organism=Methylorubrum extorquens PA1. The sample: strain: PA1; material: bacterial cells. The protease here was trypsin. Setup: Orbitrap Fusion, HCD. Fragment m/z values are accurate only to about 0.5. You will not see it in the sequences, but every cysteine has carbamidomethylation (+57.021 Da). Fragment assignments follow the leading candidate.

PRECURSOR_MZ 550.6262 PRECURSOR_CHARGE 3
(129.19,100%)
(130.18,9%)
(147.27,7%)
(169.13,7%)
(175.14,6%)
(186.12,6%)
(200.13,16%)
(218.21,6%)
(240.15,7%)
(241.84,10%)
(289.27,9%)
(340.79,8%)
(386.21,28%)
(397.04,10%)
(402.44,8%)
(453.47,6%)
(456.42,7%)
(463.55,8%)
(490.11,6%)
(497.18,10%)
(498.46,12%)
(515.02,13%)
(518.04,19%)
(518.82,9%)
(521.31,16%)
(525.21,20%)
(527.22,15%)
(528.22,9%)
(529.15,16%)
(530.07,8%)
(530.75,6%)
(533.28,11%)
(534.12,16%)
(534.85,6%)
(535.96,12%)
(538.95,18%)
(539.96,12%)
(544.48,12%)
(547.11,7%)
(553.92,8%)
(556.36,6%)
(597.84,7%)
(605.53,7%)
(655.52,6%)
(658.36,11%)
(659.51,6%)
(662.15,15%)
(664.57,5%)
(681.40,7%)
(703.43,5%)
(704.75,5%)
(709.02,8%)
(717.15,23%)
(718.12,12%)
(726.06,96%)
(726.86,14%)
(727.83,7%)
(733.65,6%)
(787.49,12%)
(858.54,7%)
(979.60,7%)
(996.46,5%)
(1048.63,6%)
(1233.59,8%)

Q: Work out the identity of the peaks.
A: b3^2+ or y1-H2O 129.19; y1 147.27; b2 200.13; y2 218.21; b3-NH3 240.15; y3 289.27; y4 386.21; b8^2+ 397.04; b10^2+ 497.18; y10^2+ 498.46; y16^3+ or y6-NH3 527.22; y6 544.48; b11^2+ 553.92; y12^2+ 605.53; b7 655.52; y7 658.36; y13^2+ 662.15; b14^2+ 681.40; b15^2+ or y15-H2O^2+ 717.15; y15^2+ 726.06; y8 787.49; y9 858.54

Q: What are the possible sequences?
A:
1) AKGALVDHAENGTPAAK (prob. 99%)

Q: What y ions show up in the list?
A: y1, y2, y3, y4, y6, y7, y8, y9, y10, y12, y13 and y15.

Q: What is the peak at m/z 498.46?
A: That's y10^2+ at m/z 498.46, in other words the last 10 residues (HAENGTPAAK), charge 2+.

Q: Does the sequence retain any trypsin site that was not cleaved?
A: Yes, 1; the enzyme did not cut after K2.